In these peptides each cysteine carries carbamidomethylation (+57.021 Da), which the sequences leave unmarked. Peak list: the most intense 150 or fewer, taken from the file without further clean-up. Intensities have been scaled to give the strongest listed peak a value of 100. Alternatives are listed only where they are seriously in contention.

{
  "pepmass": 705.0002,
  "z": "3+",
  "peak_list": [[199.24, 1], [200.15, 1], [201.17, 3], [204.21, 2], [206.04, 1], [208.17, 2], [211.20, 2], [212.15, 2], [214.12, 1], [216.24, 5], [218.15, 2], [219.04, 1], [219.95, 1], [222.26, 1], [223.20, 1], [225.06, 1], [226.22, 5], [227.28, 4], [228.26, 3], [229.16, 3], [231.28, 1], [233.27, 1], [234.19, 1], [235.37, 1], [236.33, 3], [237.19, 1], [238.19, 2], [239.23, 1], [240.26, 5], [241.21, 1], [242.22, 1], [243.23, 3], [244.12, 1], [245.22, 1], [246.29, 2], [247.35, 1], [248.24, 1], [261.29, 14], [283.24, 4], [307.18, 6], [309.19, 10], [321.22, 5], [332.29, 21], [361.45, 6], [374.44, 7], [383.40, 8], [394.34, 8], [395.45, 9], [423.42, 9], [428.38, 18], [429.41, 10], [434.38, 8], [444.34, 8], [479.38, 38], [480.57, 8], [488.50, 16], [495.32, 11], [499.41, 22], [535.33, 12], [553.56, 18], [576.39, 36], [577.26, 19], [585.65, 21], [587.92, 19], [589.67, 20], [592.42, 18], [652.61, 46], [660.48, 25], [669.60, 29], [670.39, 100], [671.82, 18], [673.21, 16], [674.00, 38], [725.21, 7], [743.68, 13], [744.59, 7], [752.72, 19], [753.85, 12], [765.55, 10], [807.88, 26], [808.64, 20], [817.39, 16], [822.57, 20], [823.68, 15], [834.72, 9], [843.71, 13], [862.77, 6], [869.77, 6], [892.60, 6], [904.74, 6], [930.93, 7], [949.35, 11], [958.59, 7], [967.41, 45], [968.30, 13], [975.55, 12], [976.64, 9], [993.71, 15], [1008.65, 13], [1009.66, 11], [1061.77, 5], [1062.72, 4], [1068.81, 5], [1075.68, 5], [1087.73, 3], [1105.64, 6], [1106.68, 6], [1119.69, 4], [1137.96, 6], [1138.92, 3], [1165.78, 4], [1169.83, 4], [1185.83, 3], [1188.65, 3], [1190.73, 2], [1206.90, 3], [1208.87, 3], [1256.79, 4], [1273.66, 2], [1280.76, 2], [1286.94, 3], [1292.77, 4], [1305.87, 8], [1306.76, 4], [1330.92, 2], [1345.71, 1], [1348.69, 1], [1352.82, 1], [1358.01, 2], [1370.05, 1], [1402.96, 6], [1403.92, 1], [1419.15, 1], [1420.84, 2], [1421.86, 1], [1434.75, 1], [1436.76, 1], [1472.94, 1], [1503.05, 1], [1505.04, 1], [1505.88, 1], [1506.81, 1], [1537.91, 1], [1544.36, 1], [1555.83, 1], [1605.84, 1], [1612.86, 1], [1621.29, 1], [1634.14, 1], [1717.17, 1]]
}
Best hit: ASGDKETPPAEGEGHEAPIAK plus a sodium ion in place of a proton (+21.982 Da), site not determined 90%
Species: Homo sapiens
Precursor neutral mass: 2111.979 Da
Explained peaks: 201.17 -> y2-NH3, 216.24 -> b3, 218.15 -> y2, 383.40 -> y7^2+, 428.38 -> y4, 499.41 -> y5, 553.56 -> b11^2+, 587.92 -> y17^3+, 652.61 -> y19^3+, 743.68 -> b15^2+ or y15-H2O^2+, 752.72 -> y15^2+, 765.55 -> y7, 807.88 -> b16^2+, 817.39 -> y16^2+, 822.57 -> y8, 843.71 -> b17^2+, 949.35 -> y18^2+, 958.59 -> b10-H2O, 1008.65 -> y10, 1105.64 -> b11, 1273.66 -> b13-H2O, 1348.69 -> b14

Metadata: Biological source: Homo sapiens. Sample details: strain: MDA-MB-231; material: cells; extract: avidin pulldown of biotinylated proteins. Proteins were subjected to digestion with trypsin. Instrument used: LTQ Orbitrap Velos. Fragment tolerance: 0.5 m/z.